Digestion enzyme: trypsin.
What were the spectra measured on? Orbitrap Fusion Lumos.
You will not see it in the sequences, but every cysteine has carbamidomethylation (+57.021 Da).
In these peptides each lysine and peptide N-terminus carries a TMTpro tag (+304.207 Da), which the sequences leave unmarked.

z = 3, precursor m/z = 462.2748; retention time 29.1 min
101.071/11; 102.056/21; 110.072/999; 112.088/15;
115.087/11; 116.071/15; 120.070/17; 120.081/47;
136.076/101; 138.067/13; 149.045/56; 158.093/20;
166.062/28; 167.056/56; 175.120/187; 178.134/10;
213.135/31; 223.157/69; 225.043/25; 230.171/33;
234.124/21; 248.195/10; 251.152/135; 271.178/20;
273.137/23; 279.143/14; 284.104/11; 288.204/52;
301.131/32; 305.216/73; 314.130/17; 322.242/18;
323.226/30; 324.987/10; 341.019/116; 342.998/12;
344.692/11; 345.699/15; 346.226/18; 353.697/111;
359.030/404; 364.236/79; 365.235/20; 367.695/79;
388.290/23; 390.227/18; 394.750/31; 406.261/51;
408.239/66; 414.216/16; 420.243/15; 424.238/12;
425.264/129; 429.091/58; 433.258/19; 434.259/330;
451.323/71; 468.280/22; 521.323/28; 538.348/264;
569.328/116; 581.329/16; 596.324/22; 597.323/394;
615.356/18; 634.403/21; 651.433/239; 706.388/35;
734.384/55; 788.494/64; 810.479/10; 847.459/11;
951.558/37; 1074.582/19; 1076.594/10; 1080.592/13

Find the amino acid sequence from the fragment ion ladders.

At charge 3+, a precursor m/z of 462.2748 gives a neutral mass of 1383.803 Da.

y ladder from the C-terminus, baseline water + proton = 19.018:
y1 175.120: +156.102 = R
y2 288.204: +113.084 = L/I
y3 425.264: +137.060 = H
y4 538.348: +113.084 = L/I
y5 651.433: +113.085 = L/I
y6 788.494: +137.061 = H
y7 951.558: +163.064 = Y
From: last y ion; to: whole peptide (MH+); difference: 433.25 = E with the terminal +304.21

b-ion ladder, read starting at the N-terminus, from a single proton (1.007):
b1 434.259: +433.252 = E with the terminal +304.21
b2 597.323: +163.064 = Y
b3 734.384: +137.061 = H
b4 847.459: +113.075 = L/I

The peptide that matches is EYHLLHLR, with a calculated mass of 1383.795 Da. Note that the steps do not separate L from I.

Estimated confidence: almost certain, 99%
Interpreted peaks:
102.056  imm(E)
110.072  imm(H)
112.088  imm(R-17)
136.076  imm(Y)
158.093  y(1)-17
175.120  y(1)
213.135  y(3)^2
223.157  internal-HL-28
251.152  internal-HL
271.178  y(2)-17
273.137  internal-YH-28
288.204  y(2)
301.131  internal-YH
305.216  tag ion
364.236  internal-HLL
367.695  b(3)^2
394.750  y(6)^2
406.261  a(1)
408.239  y(3)-17
414.216  internal-YHL
424.238  b(4)^2
425.264  y(3)
434.259  b(1)
521.323  y(4)-17
538.348  y(4)
569.328  a(2)
597.323  b(2)
634.403  y(5)-17
651.433  y(5)
706.388  a(3)
734.384  b(3)
788.494  y(6)
847.459  b(4)
951.558  y(7)